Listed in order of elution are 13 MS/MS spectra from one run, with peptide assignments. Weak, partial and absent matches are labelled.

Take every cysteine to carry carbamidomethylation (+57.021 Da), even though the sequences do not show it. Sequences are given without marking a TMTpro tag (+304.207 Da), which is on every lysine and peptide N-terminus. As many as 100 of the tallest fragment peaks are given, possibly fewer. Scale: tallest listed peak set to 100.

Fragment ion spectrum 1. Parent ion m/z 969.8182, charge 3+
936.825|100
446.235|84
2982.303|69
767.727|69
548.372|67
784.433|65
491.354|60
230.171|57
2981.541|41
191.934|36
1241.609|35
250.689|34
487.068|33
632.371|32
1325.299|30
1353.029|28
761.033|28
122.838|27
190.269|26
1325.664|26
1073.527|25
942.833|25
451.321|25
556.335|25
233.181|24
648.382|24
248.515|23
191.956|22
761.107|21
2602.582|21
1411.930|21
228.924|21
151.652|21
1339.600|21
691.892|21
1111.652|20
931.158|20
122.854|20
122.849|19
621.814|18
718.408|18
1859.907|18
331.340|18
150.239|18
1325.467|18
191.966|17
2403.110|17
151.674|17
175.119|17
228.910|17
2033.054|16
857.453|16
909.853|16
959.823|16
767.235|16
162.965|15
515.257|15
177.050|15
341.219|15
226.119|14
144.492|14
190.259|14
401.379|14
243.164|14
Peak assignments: 936.825 (prec-H3PO4+++); 446.235 (y4); 784.433 (b10++); 1241.609 (y12-H3PO4); 1073.527 (y10-H3PO4); 556.335 (b5++); 648.382 (b7++); 1339.600 (y12); 691.892 (b8++); 1111.652 (b5); 718.408 (b9-H2O++); 175.119 (y1); 857.453 (y8-H3PO4); 515.257 (y5-H3PO4)
ID: KEASSPSSANPASETLQS[Phospho]PSSR as its M+1 isotope (90%)

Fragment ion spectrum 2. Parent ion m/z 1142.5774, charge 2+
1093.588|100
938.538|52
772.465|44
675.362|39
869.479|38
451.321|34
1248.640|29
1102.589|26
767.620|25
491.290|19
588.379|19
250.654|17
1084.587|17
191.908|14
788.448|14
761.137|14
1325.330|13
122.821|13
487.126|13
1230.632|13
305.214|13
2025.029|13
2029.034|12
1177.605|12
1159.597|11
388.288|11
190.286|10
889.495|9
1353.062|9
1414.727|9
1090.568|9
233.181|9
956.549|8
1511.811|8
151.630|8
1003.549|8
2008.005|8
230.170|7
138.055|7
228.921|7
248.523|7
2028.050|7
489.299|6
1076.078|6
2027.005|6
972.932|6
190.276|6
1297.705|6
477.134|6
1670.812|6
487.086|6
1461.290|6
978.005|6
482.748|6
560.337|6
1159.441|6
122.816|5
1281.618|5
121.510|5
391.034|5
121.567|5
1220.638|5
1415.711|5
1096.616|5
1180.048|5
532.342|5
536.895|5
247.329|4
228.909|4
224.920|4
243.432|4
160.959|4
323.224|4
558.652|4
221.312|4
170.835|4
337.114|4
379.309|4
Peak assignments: 1093.588 (prec-H3PO4++); 938.538 (y6-H3PO4); 772.465 (y4); 675.362 (b4); 451.321 (y1); 1248.640 (b10); 588.379 (y2); 788.448 (b5); 1230.632 (b10-H2O); 305.214 (cleaved tag); 1177.605 (b9); 1159.597 (b9-H2O); 889.495 (b6); 1090.568 (b8); 1511.811 (y12-H3PO4); 489.299 (b2); 560.337 (b3); 1281.618 (y9); 1220.638 (a10); 1096.616 (y8-H3PO4); 532.342 (a3)
ID: PSADLTNSSAPS[Phospho]PSHK (99%)

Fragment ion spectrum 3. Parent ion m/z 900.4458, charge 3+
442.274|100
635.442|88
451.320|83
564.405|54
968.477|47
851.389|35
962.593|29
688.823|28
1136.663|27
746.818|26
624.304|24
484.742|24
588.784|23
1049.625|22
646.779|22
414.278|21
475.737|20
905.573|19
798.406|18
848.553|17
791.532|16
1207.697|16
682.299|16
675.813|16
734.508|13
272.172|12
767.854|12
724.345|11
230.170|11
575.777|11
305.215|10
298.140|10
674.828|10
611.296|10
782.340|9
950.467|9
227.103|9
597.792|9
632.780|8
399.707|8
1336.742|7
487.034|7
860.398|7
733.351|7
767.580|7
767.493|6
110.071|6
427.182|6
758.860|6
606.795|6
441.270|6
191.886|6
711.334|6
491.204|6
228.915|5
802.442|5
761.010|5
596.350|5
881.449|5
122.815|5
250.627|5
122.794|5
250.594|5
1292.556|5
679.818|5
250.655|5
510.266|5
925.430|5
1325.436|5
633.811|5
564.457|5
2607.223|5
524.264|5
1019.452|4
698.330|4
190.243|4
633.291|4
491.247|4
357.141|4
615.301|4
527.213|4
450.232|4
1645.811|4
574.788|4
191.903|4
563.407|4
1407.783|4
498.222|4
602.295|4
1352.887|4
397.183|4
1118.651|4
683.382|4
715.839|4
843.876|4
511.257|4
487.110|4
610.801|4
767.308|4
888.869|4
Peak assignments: 442.274 (b1); 635.442 (y3); 451.320 (y1); 564.405 (y2); 968.477 (b7-H3PO4); 962.593 (y8); 1136.663 (y10); 746.818 (b11++); 484.742 (b7-H3PO4++); 1049.625 (y9); 646.779 (b9++); 414.278 (a1); 905.573 (y7); 798.406 (b5); 848.553 (y6); 791.532 (y5); 1207.697 (y11); 682.299 (b10++); 734.508 (y4); 305.215 (cleaved tag); 298.140 (int. PEA); 782.340 (b12++); 227.103 (int. PE); 597.792 (b9-H3PO4++); 399.707 (b5++); 1336.742 (y12); 733.351 (b12-H3PO4++); 110.071 (imm. H); 427.182 (int. PEAE); 596.350 (b3); 881.449 (b6-H2O); 1292.556 (b9); 357.141 (int. PGSD); 450.232 (b6++); 1407.783 (y13); 498.222 (int. PEAEA); 1118.651 (y10-H2O); 683.382 (b4); 888.869 (b15-H2O++)
ID: HPGSDTS[Phospho]PEAEASSGGGGVALK (98%)

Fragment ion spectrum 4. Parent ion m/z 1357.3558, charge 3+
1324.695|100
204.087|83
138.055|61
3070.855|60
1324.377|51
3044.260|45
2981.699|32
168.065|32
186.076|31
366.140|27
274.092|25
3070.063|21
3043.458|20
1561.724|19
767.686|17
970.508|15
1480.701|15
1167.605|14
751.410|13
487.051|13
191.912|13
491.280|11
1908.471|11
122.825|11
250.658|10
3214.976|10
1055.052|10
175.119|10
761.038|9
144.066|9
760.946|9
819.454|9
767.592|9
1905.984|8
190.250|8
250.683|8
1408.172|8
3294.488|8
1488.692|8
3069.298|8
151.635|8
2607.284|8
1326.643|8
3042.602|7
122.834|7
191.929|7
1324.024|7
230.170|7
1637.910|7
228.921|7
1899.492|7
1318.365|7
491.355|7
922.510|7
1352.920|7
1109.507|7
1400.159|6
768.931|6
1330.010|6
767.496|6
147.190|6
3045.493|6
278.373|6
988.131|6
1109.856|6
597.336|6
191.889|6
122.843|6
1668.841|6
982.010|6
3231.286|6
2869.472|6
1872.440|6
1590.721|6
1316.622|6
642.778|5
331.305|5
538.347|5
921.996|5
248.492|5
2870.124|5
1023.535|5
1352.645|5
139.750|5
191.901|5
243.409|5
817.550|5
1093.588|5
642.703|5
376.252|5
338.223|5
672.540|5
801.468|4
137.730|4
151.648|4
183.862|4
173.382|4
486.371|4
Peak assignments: 1324.377 (prec-H3PO4+++); 970.508 (y15++); 1167.605 (y19-H3PO4++); 751.410 (y7); 175.119 (y1); 819.454 (b9++); 1637.910 (b9); 768.931 (b8++); 597.336 (y5); 376.252 (b1)
ID: AKEVENEQTPVS[Phospho]EPEEEKGSQPGPPVER as its M+1 isotope (90%)

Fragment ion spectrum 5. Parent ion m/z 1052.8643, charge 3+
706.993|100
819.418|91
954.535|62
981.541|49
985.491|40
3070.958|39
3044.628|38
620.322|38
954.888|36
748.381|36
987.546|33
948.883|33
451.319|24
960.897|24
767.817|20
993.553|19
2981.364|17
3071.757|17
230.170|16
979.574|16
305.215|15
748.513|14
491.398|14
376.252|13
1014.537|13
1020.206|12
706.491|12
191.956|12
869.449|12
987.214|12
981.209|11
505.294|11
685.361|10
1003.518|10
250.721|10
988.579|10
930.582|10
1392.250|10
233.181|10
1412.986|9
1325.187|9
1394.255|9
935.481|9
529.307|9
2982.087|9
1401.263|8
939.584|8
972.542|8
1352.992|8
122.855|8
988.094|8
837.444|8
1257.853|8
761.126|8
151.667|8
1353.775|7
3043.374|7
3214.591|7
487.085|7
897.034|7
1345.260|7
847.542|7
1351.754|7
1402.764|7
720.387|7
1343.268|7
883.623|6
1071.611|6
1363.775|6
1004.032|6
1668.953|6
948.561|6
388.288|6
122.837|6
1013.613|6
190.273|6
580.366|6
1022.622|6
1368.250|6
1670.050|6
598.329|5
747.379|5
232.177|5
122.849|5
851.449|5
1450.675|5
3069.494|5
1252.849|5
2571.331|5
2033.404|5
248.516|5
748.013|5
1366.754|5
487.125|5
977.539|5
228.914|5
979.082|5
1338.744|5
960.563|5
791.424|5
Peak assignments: 706.993 (y4++); 819.418 (b6); 985.491 (b8-H3PO4); 620.322 (b3); 748.381 (b5); 451.319 (y1); 305.215 (cleaved tag); 748.513 (y5-H3PO4++); 376.252 (b1); 1020.206 (prec-H3PO4+++); 505.294 (b2); 988.579 (y9-H3PO4++); 1412.986 (y4); 720.387 (a5); 883.623 (y2); 791.424 (a6)
ID: AEDGAAPS[Phospho]PS[Phospho]SET[Phospho]PKKK (50%); or AEDGAAPS[Phospho]PSS[Phospho]ET[Phospho]PKKK (45%)

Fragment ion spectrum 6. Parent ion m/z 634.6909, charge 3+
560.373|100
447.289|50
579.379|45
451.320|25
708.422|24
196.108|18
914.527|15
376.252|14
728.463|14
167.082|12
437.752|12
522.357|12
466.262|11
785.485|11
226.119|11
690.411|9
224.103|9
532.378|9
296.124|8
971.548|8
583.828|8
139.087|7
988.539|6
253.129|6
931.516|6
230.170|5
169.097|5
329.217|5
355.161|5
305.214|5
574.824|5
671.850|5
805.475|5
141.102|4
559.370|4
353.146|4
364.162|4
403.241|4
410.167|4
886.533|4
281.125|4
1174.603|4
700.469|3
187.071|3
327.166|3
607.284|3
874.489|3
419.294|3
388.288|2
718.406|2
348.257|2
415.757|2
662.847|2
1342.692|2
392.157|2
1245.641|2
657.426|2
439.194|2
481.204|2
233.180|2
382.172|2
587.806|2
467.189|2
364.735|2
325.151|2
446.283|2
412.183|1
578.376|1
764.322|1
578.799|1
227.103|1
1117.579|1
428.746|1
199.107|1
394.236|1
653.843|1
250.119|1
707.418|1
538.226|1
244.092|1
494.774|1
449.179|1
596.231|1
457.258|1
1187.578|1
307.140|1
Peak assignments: 560.373 (b3); 447.289 (b2); 579.379 (y3); 451.320 (y1); 708.422 (y4); 914.527 (b7); 376.252 (b1); 728.463 (b5); 167.082 (int. S[Dehydrated]P); 437.752 (y6++); 522.357 (y2); 466.262 (y7++); 785.485 (b6); 226.119 (int. PAG); 690.411 (y4-H2O); 224.103 (int. GS[Dehydrated]P); 532.378 (a3); 296.124 (int. S[Dehydrated]PE); 971.548 (b8); 139.087 (int. S[Dehydrated]P-CO); 988.539 (y8); 931.516 (y7); 169.097 (int. PA); 355.161 (int. PAGE); 305.214 (cleaved tag); 671.850 (y12++); 805.475 (y5); 141.102 (int. PA-CO); 353.146 (int. GS[Dehydrated]PE); 403.241 (y5++); 886.533 (a7); 281.125 (int. GGS[Dehydrated]P); 1174.603 (y10); 700.469 (a5); 187.071 (int. GE); 874.489 (y6); 419.294 (a2); 348.257 (a1); 662.847 (y12-H2O++); 1342.692 (y12); 1245.641 (y11); 657.426 (b4); 587.806 (y10++); 412.183 (int. PAGEG); 578.799 (y10-H2O++); 227.103 (int. PE); 1117.579 (y9); 428.746 (y6-H2O++); 199.107 (int. PE-CO); 394.236 (y5-H2O++); 244.092 (int. GEG); 494.774 (y8++); 457.258 (y7-H2O++)
ID: AALPAGEGGS[Dehydrated]PEGAK (90%)

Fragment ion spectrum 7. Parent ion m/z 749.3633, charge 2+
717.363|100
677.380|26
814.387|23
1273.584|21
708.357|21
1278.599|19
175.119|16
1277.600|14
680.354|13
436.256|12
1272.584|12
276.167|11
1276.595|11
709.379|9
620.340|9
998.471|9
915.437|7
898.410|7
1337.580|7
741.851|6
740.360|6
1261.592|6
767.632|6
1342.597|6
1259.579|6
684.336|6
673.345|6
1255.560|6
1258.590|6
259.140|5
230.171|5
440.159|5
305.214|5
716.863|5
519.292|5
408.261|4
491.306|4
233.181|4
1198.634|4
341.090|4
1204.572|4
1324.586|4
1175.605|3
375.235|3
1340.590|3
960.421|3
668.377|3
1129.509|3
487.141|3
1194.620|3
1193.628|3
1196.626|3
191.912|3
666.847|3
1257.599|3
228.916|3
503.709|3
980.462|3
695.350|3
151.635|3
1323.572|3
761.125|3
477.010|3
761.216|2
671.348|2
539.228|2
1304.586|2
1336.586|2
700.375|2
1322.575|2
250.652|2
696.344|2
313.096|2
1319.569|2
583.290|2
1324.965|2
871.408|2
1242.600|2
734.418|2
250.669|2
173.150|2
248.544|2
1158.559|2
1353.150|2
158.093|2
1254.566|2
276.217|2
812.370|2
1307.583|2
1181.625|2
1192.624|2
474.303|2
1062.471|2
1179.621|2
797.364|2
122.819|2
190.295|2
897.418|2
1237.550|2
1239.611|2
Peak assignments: 717.363 (prec-CH4SO++); 814.387 (y6); 175.119 (y1); 436.256 (b1); 276.167 (y2); 620.340 (b3-CH4SO); 998.471 (y8-CH4SO); 915.437 (y7); 898.410 (y7-NH3); 740.360 (prec-H2O++); 684.336 (b3); 259.140 (y2-NH3); 305.214 (cleaved tag); 519.292 (b2-CH4SO); 408.261 (a1); 375.235 (y3); 960.421 (b5-CH4SO); 700.375 (prec-H3PO4++); 583.290 (b2); 1158.559 (b7-CH4SO); 158.093 (y1-NH3); 474.303 (y4); 1062.471 (y8); 797.364 (y6-NH3); 897.418 (y7-H2O)
ID: MM[Oxidation]TPY[Phospho]VVTR (99%)

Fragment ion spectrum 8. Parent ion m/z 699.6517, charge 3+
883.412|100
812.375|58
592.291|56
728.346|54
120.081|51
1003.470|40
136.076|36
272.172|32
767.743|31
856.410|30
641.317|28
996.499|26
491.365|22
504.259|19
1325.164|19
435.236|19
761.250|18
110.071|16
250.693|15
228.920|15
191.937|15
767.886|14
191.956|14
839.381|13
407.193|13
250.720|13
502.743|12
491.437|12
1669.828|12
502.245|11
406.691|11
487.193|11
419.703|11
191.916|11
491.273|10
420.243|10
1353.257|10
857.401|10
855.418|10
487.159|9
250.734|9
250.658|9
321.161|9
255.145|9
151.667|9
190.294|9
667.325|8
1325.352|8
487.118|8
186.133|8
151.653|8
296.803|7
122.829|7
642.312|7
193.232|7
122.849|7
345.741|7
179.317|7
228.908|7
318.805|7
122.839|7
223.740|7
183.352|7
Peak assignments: 883.412 (b6); 812.375 (b5); 592.291 (b3); 728.346 (y6-H3PO4); 120.081 (imm. F); 1003.470 (y8-H3PO4); 136.076 (imm. Y); 272.172 (y2); 856.410 (y7-H3PO4); 641.317 (y5-H3PO4); 996.499 (b7); 504.259 (y4-H3PO4); 435.236 (y3); 110.071 (imm. H); 502.743 (y8-H3PO4++ 13C); 502.245 (y8-H3PO4++); 420.243 (b1); 855.418 (a6); 321.161 (y5-H3PO4++); 255.145 (y2-NH3)
ID: DGDYGALFQSHS[Phospho]YPR (99%)

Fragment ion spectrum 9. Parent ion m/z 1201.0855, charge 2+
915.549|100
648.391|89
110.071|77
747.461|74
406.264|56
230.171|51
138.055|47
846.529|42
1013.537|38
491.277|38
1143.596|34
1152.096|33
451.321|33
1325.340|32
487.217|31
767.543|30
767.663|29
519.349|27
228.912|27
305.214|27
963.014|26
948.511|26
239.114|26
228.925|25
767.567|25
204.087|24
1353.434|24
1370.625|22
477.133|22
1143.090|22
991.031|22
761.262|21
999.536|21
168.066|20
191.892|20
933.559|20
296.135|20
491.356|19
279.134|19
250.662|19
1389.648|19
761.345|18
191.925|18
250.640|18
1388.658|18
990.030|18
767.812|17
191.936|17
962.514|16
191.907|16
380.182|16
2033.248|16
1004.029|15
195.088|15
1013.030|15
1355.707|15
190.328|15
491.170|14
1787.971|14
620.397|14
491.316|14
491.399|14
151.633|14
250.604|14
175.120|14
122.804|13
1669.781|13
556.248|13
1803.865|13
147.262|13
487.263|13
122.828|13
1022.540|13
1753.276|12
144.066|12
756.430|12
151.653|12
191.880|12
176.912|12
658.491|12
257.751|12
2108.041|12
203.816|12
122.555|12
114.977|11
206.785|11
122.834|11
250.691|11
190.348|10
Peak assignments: 915.549 (b6-H3PO4); 648.391 (b3); 110.071 (imm. H); 747.461 (b4); 406.264 (b1); 846.529 (b5); 1013.537 (b6); 1152.096 (prec-H3PO4++); 519.349 (b2); 305.214 (cleaved tag); 963.014 (b17-H3PO4++ 13C); 296.135 (int. GHT); 491.356 (a2); 279.134 (y2); 1388.658 (y14); 962.514 (b17-H3PO4++); 380.182 (y3); 1013.030 (b18-H3PO4++); 620.397 (a3); 556.248 (y5-H2O)
ID: TLEVVS[Phospho]PSQSVTGSAGHTPY (85%)

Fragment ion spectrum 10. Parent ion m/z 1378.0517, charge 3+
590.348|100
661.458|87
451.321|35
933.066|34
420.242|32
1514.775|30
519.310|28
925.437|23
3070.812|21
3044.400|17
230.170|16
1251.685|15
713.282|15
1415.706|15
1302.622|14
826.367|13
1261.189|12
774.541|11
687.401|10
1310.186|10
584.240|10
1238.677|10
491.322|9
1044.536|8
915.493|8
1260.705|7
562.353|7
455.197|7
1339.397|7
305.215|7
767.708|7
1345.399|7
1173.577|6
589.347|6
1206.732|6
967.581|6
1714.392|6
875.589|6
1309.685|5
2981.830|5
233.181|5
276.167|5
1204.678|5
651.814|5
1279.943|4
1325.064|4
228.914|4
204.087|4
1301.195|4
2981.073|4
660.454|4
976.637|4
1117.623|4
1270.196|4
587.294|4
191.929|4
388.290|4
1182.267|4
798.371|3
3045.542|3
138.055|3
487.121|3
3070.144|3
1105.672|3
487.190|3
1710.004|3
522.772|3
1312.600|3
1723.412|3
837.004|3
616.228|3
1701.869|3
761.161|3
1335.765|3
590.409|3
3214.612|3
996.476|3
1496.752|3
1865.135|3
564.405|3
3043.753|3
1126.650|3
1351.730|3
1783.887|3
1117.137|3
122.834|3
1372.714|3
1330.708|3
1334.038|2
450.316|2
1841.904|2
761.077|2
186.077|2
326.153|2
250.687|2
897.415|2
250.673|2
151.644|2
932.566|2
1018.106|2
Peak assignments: 590.348 (b3); 661.458 (y3); 451.321 (y1); 933.066 (y11++); 420.242 (b1); 1514.775 (b11); 519.310 (b2); 713.282 (int. PPMEEE); 1415.706 (b10); 1302.622 (b9); 774.541 (y4); 687.401 (b4); 1310.186 (y18++ 13C); 584.240 (int. PPMEE); 1044.536 (b7); 915.493 (b6); 562.353 (a3); 455.197 (int. PPME); 305.215 (cleaved tag); 1173.577 (b8); 1206.732 (y8); 967.581 (y12-H3PO4++); 875.589 (y5); 1309.685 (y18++); 976.637 (y6); 1117.623 (y14++); 1105.672 (y7); 487.190 (int. PMEE); 616.228 (int. PMEEE); 1335.765 (y9); 1496.752 (b11-H2O); 1865.135 (y11); 564.405 (y2); 1783.887 (b14); 326.153 (int. PPM); 1018.106 (y13-H3PO4++)
ID: DVAPPMEEEIVPGN[Deamidated]DTTS[Phospho]PKETETTLPIK (85%)

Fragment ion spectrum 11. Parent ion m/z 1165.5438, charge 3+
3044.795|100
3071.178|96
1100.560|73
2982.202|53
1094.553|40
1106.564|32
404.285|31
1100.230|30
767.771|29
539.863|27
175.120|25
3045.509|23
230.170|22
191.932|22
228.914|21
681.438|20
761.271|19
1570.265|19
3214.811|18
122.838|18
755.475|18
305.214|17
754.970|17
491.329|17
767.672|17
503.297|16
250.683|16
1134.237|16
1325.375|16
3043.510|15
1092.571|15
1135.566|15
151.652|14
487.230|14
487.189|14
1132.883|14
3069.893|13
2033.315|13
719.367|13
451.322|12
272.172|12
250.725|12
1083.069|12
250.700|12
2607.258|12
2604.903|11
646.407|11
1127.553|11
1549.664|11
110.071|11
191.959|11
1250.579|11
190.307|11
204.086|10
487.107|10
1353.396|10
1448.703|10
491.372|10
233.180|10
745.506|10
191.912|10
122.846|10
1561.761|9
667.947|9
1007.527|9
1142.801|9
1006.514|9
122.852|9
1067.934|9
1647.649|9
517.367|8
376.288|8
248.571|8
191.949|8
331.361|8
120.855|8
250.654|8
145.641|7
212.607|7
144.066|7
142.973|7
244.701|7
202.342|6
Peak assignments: 404.285 (b1); 539.863 (b4++); 175.120 (y1); 305.214 (cleaved tag); 503.297 (y4); 1135.566 (y10); 1132.883 (prec-H3PO4+++); 719.367 (y6); 646.407 (b3); 1549.664 (y14-H3PO4); 1250.579 (y11); 1006.514 (y9); 1067.934 (y19-H2O++); 1647.649 (y14); 517.367 (b2); 376.288 (a1)
ID: VLQ[Deamidated]KPS[Phospho]VFGSDS[Phospho]DDDETSVSESLQR (85%)

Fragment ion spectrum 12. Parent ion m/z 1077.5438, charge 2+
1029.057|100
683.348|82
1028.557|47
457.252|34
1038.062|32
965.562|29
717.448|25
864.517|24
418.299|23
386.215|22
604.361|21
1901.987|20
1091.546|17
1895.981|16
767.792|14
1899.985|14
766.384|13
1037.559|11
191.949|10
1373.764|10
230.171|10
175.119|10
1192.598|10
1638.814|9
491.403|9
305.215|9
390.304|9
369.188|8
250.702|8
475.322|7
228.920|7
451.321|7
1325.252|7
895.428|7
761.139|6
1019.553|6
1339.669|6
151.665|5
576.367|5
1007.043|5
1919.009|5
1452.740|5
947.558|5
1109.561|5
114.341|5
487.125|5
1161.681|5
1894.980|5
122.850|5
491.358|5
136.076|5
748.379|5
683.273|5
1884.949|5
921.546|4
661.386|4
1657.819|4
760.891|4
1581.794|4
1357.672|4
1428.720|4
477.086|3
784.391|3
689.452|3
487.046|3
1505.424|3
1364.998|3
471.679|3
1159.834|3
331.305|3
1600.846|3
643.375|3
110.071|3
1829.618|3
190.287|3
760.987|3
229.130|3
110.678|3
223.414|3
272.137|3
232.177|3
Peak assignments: 1029.057 (prec-H3PO4++ 13C); 683.348 (y6); 1028.557 (prec-H3PO4++); 457.252 (y4); 965.562 (b6); 717.448 (b4); 864.517 (b5); 418.299 (b1); 386.215 (y3); 604.361 (b3); 1091.546 (y10-H3PO4); 766.384 (y7-H3PO4); 1373.764 (b10-H3PO4); 175.119 (y1); 1192.598 (y11-H3PO4); 1638.814 (y15-H3PO4); 305.215 (cleaved tag); 390.304 (a1); 369.188 (y3-NH3); 475.322 (b2); 895.428 (y8-H3PO4); 1339.669 (y12-H3PO4); 576.367 (a3); 1452.740 (y13-H3PO4); 947.558 (b6-H2O); 1161.681 (b8); 1581.794 (y14-H3PO4); 689.452 (a4); 272.137 (y2-NH3)
ID: LGELFTPVET[Phospho]PEAPNR (99%)

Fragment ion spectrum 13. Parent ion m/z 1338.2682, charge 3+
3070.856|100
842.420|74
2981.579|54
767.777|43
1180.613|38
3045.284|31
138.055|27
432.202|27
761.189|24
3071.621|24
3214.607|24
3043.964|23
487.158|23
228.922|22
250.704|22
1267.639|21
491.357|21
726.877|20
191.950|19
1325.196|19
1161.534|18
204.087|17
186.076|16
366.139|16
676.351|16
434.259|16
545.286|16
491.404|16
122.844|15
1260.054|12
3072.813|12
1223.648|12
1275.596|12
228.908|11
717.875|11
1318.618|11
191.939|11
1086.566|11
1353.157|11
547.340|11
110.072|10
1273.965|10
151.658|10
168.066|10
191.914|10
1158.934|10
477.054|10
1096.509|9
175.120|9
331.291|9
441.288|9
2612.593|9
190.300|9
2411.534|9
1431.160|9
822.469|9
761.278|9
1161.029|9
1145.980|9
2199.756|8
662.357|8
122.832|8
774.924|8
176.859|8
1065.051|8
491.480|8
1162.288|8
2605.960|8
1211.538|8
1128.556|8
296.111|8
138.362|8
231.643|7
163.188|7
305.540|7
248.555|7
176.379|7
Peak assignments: 842.420 (y7); 1180.613 (y10); 432.202 (y3); 1267.639 (y11); 726.877 (b9++); 676.351 (b8++); 434.259 (b1); 545.286 (y4); 1223.648 (b7); 717.875 (b9-H2O++); 1086.566 (b6); 547.340 (b2); 110.072 (imm. H); 175.120 (y1); 822.469 (b4)
ID: EIFQYTHQTLES[Phospho]DS[Phospho]EDEVQSPQIPAELPCR as its M+2 isotope (40%); or EIFQYTHQT[Phospho]LES[Phospho]DSEDEVQSPQIPAELPCR as its M+2 isotope (15%); or EIFQYTHQT[Phospho]LESDS[Phospho]EDEVQSPQIPAELPCR as its M+2 isotope (15%); or EIFQYTHQTLES[Phospho]DSEDEVQS[Phospho]PQIPAELPCR as its M+2 isotope (10%)

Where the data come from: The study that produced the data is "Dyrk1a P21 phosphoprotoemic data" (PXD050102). The sample material stems from Mus musculus. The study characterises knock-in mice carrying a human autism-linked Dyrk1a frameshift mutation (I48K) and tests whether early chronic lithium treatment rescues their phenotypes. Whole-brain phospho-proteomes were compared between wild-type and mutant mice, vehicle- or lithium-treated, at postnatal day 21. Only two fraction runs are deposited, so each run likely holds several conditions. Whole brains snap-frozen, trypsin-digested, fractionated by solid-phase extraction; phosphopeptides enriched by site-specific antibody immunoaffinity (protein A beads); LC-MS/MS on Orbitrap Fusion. Experimental condition: material: whole brain; time: postnatal day 21; extract: phosphopeptide immunoaffinity enrichment. Enzyme: trypsin. The spectra come from Orbitrap Fusion, and fragmentation was by HCD.